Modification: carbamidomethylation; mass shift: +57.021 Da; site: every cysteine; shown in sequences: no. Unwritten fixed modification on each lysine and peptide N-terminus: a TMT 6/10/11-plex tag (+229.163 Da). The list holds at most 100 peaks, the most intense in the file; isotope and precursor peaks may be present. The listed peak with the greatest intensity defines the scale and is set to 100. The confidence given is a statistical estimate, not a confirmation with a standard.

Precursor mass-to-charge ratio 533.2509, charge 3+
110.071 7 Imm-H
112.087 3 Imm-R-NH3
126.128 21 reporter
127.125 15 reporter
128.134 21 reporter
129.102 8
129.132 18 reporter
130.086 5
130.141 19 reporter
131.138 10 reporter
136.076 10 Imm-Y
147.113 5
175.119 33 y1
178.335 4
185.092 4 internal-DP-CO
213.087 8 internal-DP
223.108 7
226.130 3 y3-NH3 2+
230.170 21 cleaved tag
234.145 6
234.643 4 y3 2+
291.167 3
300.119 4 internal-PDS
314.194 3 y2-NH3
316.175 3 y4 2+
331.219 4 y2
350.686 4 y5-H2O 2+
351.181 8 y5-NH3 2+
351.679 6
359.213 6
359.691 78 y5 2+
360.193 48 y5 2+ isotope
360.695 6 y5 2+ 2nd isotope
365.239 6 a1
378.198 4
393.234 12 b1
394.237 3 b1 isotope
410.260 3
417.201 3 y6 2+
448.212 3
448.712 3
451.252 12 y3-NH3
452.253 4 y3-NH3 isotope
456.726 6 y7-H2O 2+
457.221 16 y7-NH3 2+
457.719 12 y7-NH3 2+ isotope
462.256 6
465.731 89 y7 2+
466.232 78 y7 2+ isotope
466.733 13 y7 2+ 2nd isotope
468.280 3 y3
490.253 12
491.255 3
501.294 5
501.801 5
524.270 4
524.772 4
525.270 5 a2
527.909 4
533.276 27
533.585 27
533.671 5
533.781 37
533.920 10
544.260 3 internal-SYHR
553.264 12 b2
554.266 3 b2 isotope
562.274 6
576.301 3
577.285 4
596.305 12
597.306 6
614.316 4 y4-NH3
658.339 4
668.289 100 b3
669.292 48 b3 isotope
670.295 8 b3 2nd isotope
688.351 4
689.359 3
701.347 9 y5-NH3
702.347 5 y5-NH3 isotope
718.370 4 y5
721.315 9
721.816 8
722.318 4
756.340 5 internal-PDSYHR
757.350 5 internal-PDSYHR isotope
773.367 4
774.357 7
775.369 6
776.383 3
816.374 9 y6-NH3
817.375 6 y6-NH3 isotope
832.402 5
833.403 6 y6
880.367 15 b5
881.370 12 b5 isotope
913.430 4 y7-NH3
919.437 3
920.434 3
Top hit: YCDPDSYHRR
Confidence in the match: secure
Other candidates: -
Monoisotopic mass: 1596.7306 Da
Error: +0.2 ppm
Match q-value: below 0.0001
Taxon: Homo sapiens
Residues the ladder does not order: none

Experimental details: The sample was sourced from Homo sapiens. The sample: material: cultured cells. Proteins were digested with trypsin. Instrument used: Orbitrap Fusion Lumos. Fragmentation used: HCD.